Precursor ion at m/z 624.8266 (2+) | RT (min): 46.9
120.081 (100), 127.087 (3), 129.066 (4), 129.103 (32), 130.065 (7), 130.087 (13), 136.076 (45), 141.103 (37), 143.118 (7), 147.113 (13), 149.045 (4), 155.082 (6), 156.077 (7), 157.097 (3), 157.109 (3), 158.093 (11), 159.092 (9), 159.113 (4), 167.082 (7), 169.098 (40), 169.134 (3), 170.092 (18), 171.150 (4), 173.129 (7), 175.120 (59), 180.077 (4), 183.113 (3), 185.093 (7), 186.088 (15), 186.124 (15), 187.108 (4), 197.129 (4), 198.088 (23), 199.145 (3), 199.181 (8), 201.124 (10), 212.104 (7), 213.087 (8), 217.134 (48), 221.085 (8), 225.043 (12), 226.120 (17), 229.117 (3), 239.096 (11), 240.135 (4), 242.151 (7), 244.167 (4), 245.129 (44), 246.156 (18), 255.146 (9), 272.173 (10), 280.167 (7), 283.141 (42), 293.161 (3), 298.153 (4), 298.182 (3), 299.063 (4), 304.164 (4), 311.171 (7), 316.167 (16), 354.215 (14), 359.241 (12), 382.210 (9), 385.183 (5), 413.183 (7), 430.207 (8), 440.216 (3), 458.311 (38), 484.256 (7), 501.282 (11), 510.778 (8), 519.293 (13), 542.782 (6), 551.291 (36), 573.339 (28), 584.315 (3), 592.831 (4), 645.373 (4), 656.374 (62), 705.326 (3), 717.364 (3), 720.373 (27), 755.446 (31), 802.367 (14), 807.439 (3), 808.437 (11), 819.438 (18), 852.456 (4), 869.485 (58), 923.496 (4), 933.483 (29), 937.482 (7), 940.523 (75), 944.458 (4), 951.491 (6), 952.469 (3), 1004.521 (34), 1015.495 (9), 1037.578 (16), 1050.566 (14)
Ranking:
1. FPANVM(ox)DVIAR, probability 99%
Chemical formula: C55H89N15O16S
Calculated mass: 1247.6332 Da
Mass error: +4.3 ppm
Matched intensity: 57%
Bonds covered: 10 of 10
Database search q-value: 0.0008
From protein: Probable ATP-dependent RNA helicase DDX5 (DDX5, P17844)
Protein's organism: Homo sapiens
Observed mass: 1247.639 Da
Cleavage: one end was not made by the enzyme
Peaks accounted for:
y1 175.120
y2 246.156
y3 359.241
y4 458.311
y5 573.339
y6 720.373
y7 819.438
y8 933.483
y9 1004.521
y10++ 551.291
b2 245.129
b3 316.167
b4 430.207
y1-H2O 157.109
y1-NH3 158.093
y6-CH4SO 656.374
y7-CH4SO 755.446
y8-CH4SO 869.485
y9-CH4SO 940.523
y10-CH4SO 1037.578
y10-CH4SO++ 519.293
y10-NH3++ 542.782
b3-H2O 298.153
b4-NH3 413.183
a2 217.134
int(PAN) 283.141
int(PANV) 382.210
imm F 120.081

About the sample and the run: The sample analysed here came from Homo sapiens. Conditions of this sample: strain: HEK293T; material: cells; genotype: Flag-YAP with HA-TAK1 overexpression; extract: anti-Flag immunoprecipitate (YAP). For digestion, trypsin was used. Acquisition details: instrument LTQ Orbitrap Elite, fragmentation HCD.